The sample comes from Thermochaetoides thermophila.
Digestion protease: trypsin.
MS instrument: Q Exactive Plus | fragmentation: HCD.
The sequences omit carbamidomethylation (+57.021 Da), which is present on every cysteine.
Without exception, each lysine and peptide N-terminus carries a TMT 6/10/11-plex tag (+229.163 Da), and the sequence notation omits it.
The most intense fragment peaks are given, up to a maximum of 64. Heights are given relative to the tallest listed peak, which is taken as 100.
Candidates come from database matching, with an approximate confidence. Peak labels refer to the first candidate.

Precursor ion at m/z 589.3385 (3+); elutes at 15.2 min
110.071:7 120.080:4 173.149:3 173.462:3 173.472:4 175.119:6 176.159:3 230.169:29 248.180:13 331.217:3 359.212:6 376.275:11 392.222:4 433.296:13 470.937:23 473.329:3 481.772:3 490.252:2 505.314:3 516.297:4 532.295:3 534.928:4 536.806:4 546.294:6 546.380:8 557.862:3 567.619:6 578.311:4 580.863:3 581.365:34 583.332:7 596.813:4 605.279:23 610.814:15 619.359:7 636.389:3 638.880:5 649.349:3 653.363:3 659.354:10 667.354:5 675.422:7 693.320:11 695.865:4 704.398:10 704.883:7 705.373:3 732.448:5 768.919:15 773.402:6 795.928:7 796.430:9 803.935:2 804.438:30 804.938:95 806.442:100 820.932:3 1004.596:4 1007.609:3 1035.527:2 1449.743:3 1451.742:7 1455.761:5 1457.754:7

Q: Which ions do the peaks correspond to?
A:
y1 +K: 376.275
y2 +G: 433.296
y3 +I: 546.380
y4 +E: 675.422
y6++ +KE: 581.365
y7++ +D: 638.880
y8++ +M: 704.398
b1 +E: 359.212
b2 +M: 490.252
b3 +D: 605.279
b4++ +K: 481.772
b5++ +E: 546.294
b6++ +E: 610.814
b7++ +I: 667.354
b8++ +G: 695.865
a1: 331.217
parent-H2O+++: 583.332
tag ion: 230.169

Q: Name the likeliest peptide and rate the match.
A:
#1 EMDKEEIGK | confident

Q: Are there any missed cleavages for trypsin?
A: Yes: after K4 (1 in all).

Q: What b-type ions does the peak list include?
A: b1, b2, b3, b4, b5, b6, b7 and b8.

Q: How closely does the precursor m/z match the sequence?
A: The computed m/z is 589.3373; the error is therefore +2.1 ppm.